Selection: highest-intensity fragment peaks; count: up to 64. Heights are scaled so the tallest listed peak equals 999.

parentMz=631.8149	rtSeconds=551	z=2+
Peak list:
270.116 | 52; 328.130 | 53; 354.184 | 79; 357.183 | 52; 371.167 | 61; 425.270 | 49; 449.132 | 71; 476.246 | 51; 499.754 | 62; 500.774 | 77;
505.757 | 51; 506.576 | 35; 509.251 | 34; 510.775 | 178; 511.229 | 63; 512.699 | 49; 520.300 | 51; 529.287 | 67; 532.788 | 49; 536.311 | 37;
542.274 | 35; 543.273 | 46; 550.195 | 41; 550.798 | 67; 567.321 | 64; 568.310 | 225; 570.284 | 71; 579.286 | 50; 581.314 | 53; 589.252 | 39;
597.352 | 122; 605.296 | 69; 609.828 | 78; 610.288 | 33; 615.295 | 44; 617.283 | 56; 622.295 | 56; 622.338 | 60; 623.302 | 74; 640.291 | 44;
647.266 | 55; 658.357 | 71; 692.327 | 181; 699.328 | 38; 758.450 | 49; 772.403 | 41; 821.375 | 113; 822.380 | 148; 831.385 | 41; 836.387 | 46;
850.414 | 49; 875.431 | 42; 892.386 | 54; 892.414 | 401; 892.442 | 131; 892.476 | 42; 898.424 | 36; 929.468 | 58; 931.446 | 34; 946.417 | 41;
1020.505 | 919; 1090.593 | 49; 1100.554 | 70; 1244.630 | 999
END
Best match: EIKAESEEATR
Confidence in the match: secure, 99%
Close rivals: none
Modified residues: none | Molecular formula: C51H87N15O22 | Intensity explained: 31% | Cleavages seen: 6 of 10 | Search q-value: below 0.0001 | Neutral mass: 1261.615 Da
Annotation: y4 = 476.246, y5 = 605.296, y6 = 692.327, y7 = 821.375, y8 = 892.414, y9 = 1020.505, b6 = 658.357, b8-H2O = 898.424, parent-NH3^2+ = 623.302

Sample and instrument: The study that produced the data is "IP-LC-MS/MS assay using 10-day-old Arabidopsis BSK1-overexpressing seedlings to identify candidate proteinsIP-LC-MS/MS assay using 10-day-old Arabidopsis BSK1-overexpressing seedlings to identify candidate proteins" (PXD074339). This sample is of Arabidopsis thaliana origin. The study seeks proteins that interact with the kinase BSK1 in Arabidopsis. The sample: material: seedlings; time: 10 days; extract: anti-GFP immunoprecipitation. The protease here was trypsin. Mass spectrometer: timsTOF Pro. Fragmentation method: CID.